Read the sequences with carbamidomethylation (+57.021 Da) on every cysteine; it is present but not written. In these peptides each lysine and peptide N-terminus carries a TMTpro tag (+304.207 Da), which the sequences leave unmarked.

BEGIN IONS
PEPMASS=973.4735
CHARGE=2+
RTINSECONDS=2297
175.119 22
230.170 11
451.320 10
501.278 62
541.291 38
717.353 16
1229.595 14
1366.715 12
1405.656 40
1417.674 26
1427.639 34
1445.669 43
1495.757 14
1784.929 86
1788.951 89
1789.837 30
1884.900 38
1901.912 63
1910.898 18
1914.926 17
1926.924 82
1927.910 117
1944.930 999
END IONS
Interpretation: VDNSSLTGESEPQTR and a sodium ion in place of a proton (+21.982 Da), position not fixed by the fragments
ID confidence: 0.40
Close rivals: something else (0.60)
Neutral mass: 1944.932 Da
Fragment matches: y1 = 175.119; y4 = 501.278; b2 = 541.291; y6 = 717.353; b9 = 1229.595; y13 = 1405.656; a11 = 1417.674; b11 = 1445.669

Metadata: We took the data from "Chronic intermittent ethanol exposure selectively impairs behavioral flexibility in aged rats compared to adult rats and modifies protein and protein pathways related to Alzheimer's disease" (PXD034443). The sample under study is from Rattus norvegicus. Recorded for this sample: material: hippocampus; time: aged (70 weeks old at start); tmt mix: ethanol gavage and water gavage rats; fraction: 11. Protease for the digest: trypsin. Acquired on Q Exactive HF.